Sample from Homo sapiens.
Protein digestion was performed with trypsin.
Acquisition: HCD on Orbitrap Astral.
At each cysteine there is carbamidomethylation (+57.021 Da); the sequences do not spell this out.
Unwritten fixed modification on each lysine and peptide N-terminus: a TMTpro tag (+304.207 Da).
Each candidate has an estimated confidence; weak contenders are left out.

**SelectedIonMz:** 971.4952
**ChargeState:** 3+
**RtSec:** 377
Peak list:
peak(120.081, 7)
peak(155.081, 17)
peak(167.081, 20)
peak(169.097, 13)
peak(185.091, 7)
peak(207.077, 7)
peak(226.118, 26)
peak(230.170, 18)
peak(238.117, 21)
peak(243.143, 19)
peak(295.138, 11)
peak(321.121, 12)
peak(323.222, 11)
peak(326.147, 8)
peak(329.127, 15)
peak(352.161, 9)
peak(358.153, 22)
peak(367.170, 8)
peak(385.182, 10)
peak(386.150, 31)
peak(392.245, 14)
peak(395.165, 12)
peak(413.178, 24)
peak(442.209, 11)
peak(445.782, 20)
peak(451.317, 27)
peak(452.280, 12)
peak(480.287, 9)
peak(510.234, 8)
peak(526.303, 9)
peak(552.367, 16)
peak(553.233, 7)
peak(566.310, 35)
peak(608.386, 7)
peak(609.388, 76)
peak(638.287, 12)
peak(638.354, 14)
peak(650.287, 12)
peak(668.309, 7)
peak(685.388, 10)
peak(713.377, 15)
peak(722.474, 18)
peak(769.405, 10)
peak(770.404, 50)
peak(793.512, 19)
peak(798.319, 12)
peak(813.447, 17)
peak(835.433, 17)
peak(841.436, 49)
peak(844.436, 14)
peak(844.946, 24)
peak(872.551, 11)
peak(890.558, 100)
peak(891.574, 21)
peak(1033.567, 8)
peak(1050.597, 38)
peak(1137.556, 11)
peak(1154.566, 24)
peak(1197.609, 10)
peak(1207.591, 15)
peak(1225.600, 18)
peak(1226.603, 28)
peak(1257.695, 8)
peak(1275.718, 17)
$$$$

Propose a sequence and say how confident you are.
{"SSSFGAEPSAPGGGGSPGACPALGTK": "high, 99%"}

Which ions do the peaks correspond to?
y6 890.56
y3 609.39
b5 770.40
b6 841.44
y7 1050.60
b3 566.31
internal PGAC 386.15
y1 451.32
internal APG 226.12
y16++ isotope 844.95
b9 1154.57
internal PGGGGS 413.18
y6++ 445.78
internal PS-H2O 167.08
y5 793.51
y4 722.47
b10 1225.60
y10 1275.72
internal PG 155.08
y16-H2O++ 835.43
y2 552.37
b10-H2O 1207.59
internal ACP 329.13
b4 713.38
b1 392.25
y16++ 844.44
y10++ 638.35
internal AP 169.10
y6-H2O 872.55
internal CPAL 442.21
a4 685.39
a10 1197.61
internal PGGGG 326.15
y10-H2O 1257.70
y7-NH3 1033.57
immonium F 120.08
internal PS 185.09

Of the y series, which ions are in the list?
y1, y2, y3, y4, y5, y6, y7, y10 and y16.